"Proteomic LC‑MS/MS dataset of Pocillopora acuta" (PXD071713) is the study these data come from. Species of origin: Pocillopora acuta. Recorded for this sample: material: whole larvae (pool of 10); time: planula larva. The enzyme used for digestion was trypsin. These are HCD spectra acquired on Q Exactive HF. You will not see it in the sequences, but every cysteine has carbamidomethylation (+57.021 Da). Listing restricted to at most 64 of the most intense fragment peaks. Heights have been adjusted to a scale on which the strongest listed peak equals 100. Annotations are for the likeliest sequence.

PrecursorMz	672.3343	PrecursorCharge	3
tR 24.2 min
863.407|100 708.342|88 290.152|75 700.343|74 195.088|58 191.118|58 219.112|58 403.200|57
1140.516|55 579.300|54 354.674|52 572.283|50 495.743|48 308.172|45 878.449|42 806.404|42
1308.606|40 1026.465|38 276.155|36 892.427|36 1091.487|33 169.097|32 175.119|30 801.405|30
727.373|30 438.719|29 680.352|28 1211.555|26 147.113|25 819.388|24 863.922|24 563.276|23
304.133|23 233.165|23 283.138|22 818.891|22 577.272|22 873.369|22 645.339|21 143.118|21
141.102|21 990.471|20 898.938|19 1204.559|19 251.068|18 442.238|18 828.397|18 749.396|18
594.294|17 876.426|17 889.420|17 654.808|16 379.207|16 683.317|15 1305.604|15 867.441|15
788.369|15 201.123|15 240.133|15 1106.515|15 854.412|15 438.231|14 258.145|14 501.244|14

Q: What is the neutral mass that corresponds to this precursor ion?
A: The m/z less the proton mass (1.00728), all multiplied by 3, is 2013.981 Da.

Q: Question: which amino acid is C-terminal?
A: Arginine (R)

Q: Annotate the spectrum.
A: 175.12 -> y(1)+ +R, 594.29 -> y(6)+, 788.37 -> y(8)+ +GH, 889.42 -> y(9)+ +T, 1091.49 -> y(11)+ +SD, 1204.56 -> y(12)+ +L, 1305.60 -> y(13)+ +T, 854.41 -> y(17)++, 195.09 -> b(2)+ +GH, 308.17 -> b(3)+ +L, 379.21 -> b(4)+ +A, 818.89 -> b(17)++, 577.27 -> y(6)-NH3+, 819.39 -> b(17)++ 13C

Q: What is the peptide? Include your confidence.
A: GHLAPAYTLSDTGHSGAGFR
Confidence: 90%

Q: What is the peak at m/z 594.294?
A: m/z 594.294 is labelled y(6)+, which refers to the last 6 residues (SGAGFR), charge 1+.